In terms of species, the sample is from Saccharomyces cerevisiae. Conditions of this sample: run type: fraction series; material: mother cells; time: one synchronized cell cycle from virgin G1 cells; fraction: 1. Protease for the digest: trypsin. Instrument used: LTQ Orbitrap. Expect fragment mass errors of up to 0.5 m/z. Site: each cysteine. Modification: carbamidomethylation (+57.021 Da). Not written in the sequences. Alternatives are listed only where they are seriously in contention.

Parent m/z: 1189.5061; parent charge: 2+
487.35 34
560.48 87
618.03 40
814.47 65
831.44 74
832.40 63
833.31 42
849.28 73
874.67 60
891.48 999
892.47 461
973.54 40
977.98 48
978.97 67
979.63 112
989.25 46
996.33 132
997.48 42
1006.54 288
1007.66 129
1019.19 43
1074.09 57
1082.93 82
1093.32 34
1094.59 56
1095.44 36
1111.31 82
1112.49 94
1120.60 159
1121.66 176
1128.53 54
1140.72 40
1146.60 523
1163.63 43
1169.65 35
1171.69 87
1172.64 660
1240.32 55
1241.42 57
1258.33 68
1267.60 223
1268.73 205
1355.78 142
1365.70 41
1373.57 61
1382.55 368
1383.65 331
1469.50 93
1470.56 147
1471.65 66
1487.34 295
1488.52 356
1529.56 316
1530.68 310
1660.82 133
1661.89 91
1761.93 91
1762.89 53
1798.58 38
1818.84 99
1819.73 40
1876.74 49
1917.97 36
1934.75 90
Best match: VDQCNTMFDFNDPSFDIQGK
Confidence: 99%
Modified residues: only the fixed ones | Chemical formula: C102H148N26O36S2 | Precursor error: -0.6 ppm | Intensity explained: 66% | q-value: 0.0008 | Protein: Serine/threonine-protein phosphatase 2A 56 kDa regulatory subunit delta isoform (RTS1, P38903) | Residues: 296-315 | Measured neutral mass: 2376.998 Da
Peak assignments: 891.48 is y8 | 892.47 is y8 isotope | 1382.55 is y12 | 1383.65 is y12 isotope | 1529.56 is y13 | 1530.68 is y13 isotope | 1487.34 is b12 | 1006.54 is y9 | 1267.60 is y11 | 1268.73 is y11 isotope | 1120.60 is y10 | 1470.56 is b12-NH3 | 1660.82 is y14 | 996.33 is b8 | 1007.66 is y9 isotope | 979.63 is b8-NH3 | 1818.84 is b15 | 1469.50 is b12-H2O | 1661.89 is y14 isotope | 1761.93 is y15 | 560.48 is y5 | 1111.31 is b9 | 1082.93 is y18++ | 831.44 is b7-H2O | 849.28 is b7 | 1258.33 is b10 | 1471.65 is b12-NH3 isotope | 1241.42 is b10-NH3 | 1094.59 is b9-NH3 | 1240.32 is b10-H2O | 1762.89 is y15 isotope | 997.48 is b8 isotope | 1365.70 is y12-NH3 | 1819.73 is b15 isotope | 1095.44 is b9-NH3 isotope | 1093.32 is b9-H2O